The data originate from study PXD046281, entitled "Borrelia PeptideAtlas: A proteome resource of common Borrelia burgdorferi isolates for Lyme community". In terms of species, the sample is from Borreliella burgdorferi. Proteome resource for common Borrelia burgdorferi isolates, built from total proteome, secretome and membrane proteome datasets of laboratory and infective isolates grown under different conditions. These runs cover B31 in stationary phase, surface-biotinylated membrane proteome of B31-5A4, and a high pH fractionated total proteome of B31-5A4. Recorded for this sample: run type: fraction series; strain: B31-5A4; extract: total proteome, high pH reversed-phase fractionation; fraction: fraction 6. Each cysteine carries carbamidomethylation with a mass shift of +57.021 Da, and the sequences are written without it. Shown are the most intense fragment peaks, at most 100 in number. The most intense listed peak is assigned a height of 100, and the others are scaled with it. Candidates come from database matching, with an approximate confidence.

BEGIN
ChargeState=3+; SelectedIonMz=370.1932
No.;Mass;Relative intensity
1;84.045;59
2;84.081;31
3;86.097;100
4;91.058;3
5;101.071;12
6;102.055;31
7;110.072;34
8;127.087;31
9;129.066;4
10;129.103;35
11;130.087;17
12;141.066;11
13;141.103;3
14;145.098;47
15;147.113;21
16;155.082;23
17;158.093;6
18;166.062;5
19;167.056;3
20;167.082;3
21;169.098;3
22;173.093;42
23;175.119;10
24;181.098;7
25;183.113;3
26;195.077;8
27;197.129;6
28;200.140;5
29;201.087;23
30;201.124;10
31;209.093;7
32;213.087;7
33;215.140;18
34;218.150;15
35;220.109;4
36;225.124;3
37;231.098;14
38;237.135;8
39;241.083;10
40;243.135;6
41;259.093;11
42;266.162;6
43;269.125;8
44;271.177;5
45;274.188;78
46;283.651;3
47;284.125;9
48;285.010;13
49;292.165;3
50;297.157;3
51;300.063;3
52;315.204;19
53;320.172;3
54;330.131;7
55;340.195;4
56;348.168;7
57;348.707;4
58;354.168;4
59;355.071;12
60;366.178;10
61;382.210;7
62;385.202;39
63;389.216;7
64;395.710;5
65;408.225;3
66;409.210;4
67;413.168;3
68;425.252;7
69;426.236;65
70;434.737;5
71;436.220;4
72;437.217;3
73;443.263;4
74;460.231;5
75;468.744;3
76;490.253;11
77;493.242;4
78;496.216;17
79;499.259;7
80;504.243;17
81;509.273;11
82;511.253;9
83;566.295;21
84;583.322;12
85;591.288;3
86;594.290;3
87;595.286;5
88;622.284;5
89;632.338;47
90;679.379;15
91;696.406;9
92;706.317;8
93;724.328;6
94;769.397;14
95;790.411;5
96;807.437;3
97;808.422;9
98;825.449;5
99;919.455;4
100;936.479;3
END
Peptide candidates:
- KNPN[Deamidated]KLVS[Phospho]K	0.80
- KN[Deamidated]PNKLVS[Phospho]K	0.10
Too few site-determining ions to place the modification firmly.
Neutral mass: 1107.558 Da
Peaks accounted for (best match): 84.081: Imm-K-NH3, 86.097: Imm-L/I, 129.103: y1-H2O, 130.087: y1-NH3, 147.113: y1, 283.651: b5-NH3++, 292.165: b5++, 315.204: y3-H3PO4, 340.195: b3, 348.707: b6++, 437.217: b4-H2O, 566.295: b5-NH3, 583.322: b5, 679.379: b6-NH3, 696.406: b6